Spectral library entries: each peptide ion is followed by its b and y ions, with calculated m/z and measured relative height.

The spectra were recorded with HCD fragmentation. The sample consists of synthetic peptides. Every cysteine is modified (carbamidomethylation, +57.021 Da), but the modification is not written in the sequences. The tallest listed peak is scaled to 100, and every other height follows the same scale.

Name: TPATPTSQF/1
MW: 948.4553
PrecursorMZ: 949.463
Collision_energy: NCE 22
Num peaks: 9
270.145 3 b3
371.193 11 b4
569.293 8 b6
579.277 100 y5
656.325 8 b7
680.325 17 y6
751.362 5 y7
784.384 25 b8
848.415 5 y8

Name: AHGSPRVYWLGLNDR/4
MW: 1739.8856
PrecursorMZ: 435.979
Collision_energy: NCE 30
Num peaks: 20
175.119 33 y1
209.103 39 b2
259.140 3 y4++
266.125 6 b3
290.146 7 y2
303.659 1 b6++
352.179 3 b9+++
353.157 4 b4
353.193 2 b7++
404.189 68 y3
434.725 35 b8++
517.273 28 y4
518.764 1 y8++
527.765 29 b9++
574.294 100 y5
584.307 6 b10++
612.817 11 b11++
705.379 2 b7
868.442 20 b8
1054.522 4 b9

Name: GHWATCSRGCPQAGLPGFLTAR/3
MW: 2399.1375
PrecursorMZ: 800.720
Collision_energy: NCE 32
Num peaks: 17
175.119 18 y1
195.088 100 b2
246.156 6 y2
381.167 27 b3
381.219 5 y7++
452.204 6 b4
587.237 4 b10++
761.430 37 y7
763.822 6 b14++
800.922 25 y15++
924.454 9 y17++
931.536 11 y9
974.978 21 y18++
1010.496 45 y19++
1103.536 57 y20++
1227.684 6 y12
1444.737 5 y14

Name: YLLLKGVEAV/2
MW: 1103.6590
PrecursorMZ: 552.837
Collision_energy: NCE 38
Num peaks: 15
118.086 59 y1
189.123 37 y2
277.155 100 b2
318.166 5 y3
390.239 40 b3
503.323 4 b4
602.351 46 y6
631.418 2 b5
688.439 9 b6
715.435 27 y7
787.508 6 b7
828.519 29 y8
916.550 7 b8
941.603 5 y9
987.587 3 b9